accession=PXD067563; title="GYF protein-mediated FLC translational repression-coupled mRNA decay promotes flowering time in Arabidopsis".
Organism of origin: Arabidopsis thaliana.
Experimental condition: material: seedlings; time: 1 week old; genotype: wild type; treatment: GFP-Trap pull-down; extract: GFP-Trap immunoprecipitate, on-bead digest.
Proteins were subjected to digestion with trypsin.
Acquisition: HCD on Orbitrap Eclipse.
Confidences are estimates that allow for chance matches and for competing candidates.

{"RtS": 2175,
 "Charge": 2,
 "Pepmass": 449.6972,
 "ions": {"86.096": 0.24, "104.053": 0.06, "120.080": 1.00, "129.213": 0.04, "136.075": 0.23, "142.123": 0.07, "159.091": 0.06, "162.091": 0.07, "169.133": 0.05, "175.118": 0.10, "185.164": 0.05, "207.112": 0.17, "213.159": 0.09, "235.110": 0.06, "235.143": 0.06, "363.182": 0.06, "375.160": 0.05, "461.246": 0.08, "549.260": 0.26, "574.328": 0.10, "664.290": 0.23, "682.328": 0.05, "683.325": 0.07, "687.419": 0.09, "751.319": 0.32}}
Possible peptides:
- FSDWGMR (confidence 0.99)
Modified residues: none; Theoretical neutral mass: 897.3803 Da; Mass error: -0.5 ppm; Share of listed intensity explained: 63%; Observed mass: 897.380 Da; Order not shown by the fragments: G5-M6
Explained peaks: 175.118 is y_1, 363.182 is y_3, 549.260 is y_4, 664.290 is y_5, 751.319 is y_6, 235.110 is b_2, 207.112 is a_2, 104.053 is immonium M, 120.080 is immonium F, 159.091 is immonium W